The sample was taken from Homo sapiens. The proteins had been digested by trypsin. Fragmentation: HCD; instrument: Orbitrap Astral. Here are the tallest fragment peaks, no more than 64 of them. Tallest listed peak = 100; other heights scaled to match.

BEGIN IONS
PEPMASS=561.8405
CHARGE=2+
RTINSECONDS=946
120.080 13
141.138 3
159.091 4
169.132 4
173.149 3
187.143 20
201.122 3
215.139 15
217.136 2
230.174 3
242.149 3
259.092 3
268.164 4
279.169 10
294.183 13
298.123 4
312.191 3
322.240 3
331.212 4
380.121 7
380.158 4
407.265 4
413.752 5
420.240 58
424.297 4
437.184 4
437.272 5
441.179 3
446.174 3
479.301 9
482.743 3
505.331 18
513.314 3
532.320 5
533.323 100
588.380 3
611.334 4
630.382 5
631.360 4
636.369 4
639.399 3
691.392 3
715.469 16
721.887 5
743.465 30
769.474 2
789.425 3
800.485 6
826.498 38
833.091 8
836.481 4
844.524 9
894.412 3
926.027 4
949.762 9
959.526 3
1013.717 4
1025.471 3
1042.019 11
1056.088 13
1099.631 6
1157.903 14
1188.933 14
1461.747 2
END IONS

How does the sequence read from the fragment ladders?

The precursor at m/z 561.8405 with charge 2+ has a neutral mass of 1121.666 Da.

b-ion ladder, read starting at the N-terminus, from a single proton (1.007):
b1 420.240: +419.233 = D with the terminal +304.21
b2 533.323: +113.083 = L/I
b3 630.382: +97.059 = P
b4 743.465: +113.083 = L/I
b5 844.524: +101.059 = T
From the end of the b ladder to the whole peptide (MH+, less water): 260.14 = a gap (could be F + L/I, or L/I + M(+15.99), in either order)

Together the steps give [TMTpro]-DLPLT{260.14}, with each open stretch written as its mass. L = Leu or Ile.

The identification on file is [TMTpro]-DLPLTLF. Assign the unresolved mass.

260.14 Da is LF, whose residues add up to 260.152.
Peptide mass: 1121.666 Da (calculated).

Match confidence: 95%
Assignments: 120.080 [F immonium]; 187.143 [int LT-CO]; 215.139 [int LT]; 279.169 [y2]; 294.183 [int PLT-H2O]; 312.191 [int PLT]; 420.240 [b1]; 505.331 [a2]; 533.323 [b2]; 630.382 [b3]; 715.469 [a4]; 743.465 [b4]; 826.498 [b5-H2O]; 844.524 [b5]